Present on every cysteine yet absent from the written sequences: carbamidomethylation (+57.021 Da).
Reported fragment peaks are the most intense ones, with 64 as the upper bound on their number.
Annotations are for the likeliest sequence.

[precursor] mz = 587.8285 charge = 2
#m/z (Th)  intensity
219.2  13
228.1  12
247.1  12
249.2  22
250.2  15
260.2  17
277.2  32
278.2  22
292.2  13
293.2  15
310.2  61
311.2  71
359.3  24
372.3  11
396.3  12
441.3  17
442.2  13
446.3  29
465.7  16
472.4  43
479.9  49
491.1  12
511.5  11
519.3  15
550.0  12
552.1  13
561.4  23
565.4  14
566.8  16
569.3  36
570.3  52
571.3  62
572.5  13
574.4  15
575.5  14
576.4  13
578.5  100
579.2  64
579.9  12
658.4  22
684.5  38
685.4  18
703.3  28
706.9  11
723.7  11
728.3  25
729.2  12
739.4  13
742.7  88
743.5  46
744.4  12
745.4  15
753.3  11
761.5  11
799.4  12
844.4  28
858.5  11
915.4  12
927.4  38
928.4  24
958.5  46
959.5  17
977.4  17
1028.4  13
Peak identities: 260.2 [y(2)]; 359.3 [y(3)]; 472.4 [y(4)]; 571.3 [y(5)]; 684.5 [y(6)]; 844.4 [y(7)]; 958.5 [y(8)]; 479.9 [y(8)^2]; 491.1 [b(4)]; 703.3 [b(6)]; 915.4 [b(8)]; 1028.4 [b(9)]; 799.4 [b(7)-NH3]; 578.5 [prec-H2O^2]; 572.5 [y(5)+i]; 685.4 [y(6)+i]; 959.5 [y(8)+i]
Candidates:
#1 TDNCIVIVLK	confident
Modifications: only the fixed ones
Monoisotopic mass: 1173.6427 Da
Precursor error: -0.3 ppm
Matched intensity: 33%
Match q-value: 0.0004
Order taken from the database: T1-D2

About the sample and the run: The sample analysed here came from Magallana gigas. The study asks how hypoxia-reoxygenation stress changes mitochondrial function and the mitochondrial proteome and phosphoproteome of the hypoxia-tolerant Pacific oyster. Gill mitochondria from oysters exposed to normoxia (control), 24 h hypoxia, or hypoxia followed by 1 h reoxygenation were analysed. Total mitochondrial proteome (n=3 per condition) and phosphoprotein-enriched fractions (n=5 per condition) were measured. Conditions of this sample: material: gill mitochondria; extract: phosphoprotein-enriched mitochondrial proteins. Enzyme: trypsin. Fragment masses are of low resolution, good to about 0.5 m/z.